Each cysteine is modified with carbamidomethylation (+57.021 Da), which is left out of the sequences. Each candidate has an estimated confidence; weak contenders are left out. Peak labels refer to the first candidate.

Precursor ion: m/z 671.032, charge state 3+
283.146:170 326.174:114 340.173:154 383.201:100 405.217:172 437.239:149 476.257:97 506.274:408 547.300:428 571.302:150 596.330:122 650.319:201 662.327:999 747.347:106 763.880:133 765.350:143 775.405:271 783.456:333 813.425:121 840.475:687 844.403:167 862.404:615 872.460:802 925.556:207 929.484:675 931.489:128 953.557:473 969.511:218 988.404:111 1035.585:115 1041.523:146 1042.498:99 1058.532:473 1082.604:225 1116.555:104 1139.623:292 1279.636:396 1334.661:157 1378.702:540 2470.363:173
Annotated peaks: 476.26 y4 | 547.30 y5 +A | 662.33 y6 +D | 775.41 y7 +I | 872.46 y8 +P | 929.48 y9 +G | 1058.53 y10 +E | 783.46 b6 | 840.48 b7 +G | 953.56 b8 +I | 1082.60 b9 +E | 1139.62 b10 +G | 326.17 int(PID)
Sequence: LIRDVWGIEGPIDAAFT(-h2o)R
Posterior probability: 85%
Modified residues: dehydration on T17 | Molecular formula: C93H143N25O25 | Share of listed intensity explained: 53% | Backbone bonds with an ion: 9 of 17 | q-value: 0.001 | Order not fixed by the main ion series: L1-W6, A15-R18

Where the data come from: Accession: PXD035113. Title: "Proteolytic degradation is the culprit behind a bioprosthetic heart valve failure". Sample source (organism): Homo sapiens. Peptides were produced with trypsin as the protease. Acquisition was done on maXis.